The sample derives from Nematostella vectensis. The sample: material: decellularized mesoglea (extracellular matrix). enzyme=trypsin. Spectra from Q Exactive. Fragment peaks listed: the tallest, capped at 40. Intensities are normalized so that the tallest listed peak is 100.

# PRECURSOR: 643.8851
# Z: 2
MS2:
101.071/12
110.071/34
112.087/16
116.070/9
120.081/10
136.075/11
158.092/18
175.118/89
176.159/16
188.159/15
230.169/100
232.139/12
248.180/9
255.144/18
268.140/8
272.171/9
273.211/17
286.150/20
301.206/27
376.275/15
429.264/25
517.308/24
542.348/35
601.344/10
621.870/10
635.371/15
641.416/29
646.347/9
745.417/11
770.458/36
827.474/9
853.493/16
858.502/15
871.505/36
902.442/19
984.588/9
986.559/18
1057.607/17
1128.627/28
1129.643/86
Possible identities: {"[TMT6plex]-AQLVETIQR": 0.99}
Chemical formula: C53[13C]4H100N15[15N]O17
Mass error: -0.0 ppm
Intensity explained: 62%
Cleavages seen: 8 of 8
Protein: Histone deacetylase complex subunit SAP30 homolog (NEMVEDRAFT_v1g120884, A7SJW7)
Position in protein: 130-138
Measured neutral mass: 1285.756 Da
Fragment annotation: 230.169 cleaved tag; 175.118 y1; 871.505 b6; 770.458 b5; 542.348 b3; 641.416 b4; 301.206 b1; 429.264 b2; 517.308 y4; 286.150 y2-NH3; 158.092 y1-NH3; 986.559 y8; 273.211 a1; 112.087 imm(R-NH3); 853.493 b6-H2O; 635.371 precursor-NH3++; 858.502 y7; 101.071 imm(Q); 745.417 y6; 984.588 b7; 646.347 y5